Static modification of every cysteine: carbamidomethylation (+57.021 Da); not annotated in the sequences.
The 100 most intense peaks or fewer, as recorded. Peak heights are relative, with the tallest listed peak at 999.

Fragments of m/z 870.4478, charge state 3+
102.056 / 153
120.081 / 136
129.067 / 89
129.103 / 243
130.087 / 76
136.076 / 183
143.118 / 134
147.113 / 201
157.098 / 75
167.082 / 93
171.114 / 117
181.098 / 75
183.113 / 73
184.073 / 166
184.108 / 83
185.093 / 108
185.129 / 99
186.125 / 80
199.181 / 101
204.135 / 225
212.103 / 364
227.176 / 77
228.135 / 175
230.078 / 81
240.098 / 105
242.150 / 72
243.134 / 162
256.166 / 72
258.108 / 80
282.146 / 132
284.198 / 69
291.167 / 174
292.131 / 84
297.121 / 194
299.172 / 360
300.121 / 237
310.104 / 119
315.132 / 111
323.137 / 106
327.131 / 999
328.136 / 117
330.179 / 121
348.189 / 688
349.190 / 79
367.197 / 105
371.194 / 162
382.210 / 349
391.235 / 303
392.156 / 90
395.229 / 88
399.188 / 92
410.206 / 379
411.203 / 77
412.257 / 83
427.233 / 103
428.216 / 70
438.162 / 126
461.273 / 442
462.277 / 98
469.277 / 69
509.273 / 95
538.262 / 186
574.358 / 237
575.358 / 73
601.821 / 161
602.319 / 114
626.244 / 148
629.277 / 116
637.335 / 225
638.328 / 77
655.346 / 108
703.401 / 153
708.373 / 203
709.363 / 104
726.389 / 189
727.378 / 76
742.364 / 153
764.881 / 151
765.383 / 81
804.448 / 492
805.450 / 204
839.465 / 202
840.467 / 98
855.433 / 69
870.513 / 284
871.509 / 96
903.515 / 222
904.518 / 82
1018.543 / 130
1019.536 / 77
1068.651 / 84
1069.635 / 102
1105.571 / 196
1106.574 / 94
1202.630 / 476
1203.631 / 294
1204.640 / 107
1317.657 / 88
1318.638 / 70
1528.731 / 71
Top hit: EQGIQVALLEPNDPSDVTEIIGSGK, 99%
Chemical formula: C112H185N29O42
Calculated monoisotopic mass: 2608.3232 Da
Mass error: -0.6 ppm
Explained intensity: 74%
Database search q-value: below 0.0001
Organism: Neurospora crassa
Precursor neutral mass: 2608.322 Da
Stretches of unproven order: E1-Q2, Q5-V6, A7-L8, L9-E10, P11-N12
Annotation: 102.056 -> a1, 129.103 -> y1-H2O, 130.087 -> y1-NH3, 143.118 -> int(GI-CO), 147.113 -> y1, 157.098 -> int(PS-CO), 167.082 -> int(PS-H2O), 171.114 -> int(GI), 184.108 -> int(PN-CO), 185.093 -> int(PS), 185.129 -> int(AL), 186.125 -> y2-H2O, 199.181 -> int(LL-CO), 204.135 -> y2, 212.103 -> int(PN), 227.176 -> int(LL), 228.135 -> int(QV), 230.078 -> int(ND), 240.098 -> b2-H2O, 242.150 -> int(IQ), 243.134 -> int(LE), 258.108 -> b2, 284.198 -> int(VAL), 291.167 -> y3, 297.121 -> b3-H2O, 299.172 -> int(QGI), 300.121 -> int(DPS), 315.132 -> b3, 327.131 -> int(PND), 328.136 -> int(PND) isotope, 330.179 -> y4-H2O, 348.189 -> y4, 349.190 -> y4 isotope, 399.188 -> int(PSDV), 410.206 -> b4-H2O, 412.257 -> int(IQVA), 427.233 -> int(QGIQ), 428.216 -> b4, 461.273 -> y5, 462.277 -> y5 isotope, 538.262 -> b5-H2O, 574.358 -> y6, 575.358 -> y6 isotope, 601.821 -> y12²⁺, 602.319 -> y12²⁺ isotope, 626.244 -> int(PNDPSD), 629.277 -> int(PSDVTE), 637.335 -> b6-H2O, 655.346 -> b6, 703.401 -> y7, 708.373 -> b7-H2O, 764.881 -> y15²⁺, 765.383 -> y15²⁺ isotope, 804.448 -> y8, 805.450 -> y8 isotope, 839.465 -> b8, 840.467 -> b8 isotope, 903.515 -> y9, 904.518 -> y9 isotope, 1018.543 -> y10, 1105.571 -> y11, 1106.574 -> y11 isotope, 1202.630 -> y12, 1203.631 -> y12 isotope, 1204.640 -> y12 2nd isotope, 1317.657 -> y13

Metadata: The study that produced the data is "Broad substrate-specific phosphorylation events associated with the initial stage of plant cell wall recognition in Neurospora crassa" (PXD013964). In terms of species, the sample is from Neurospora crassa. Experimental condition: strain: FGSC 2489; genotype: wild type; medium: Vogel's salts, pre-grown on 2% sucrose; treatment: D-xylose; dose: 2 mM; time: 2 minute. The enzyme used for digestion was trypsin. The mass spectrometer used for acquisition was Q Exactive.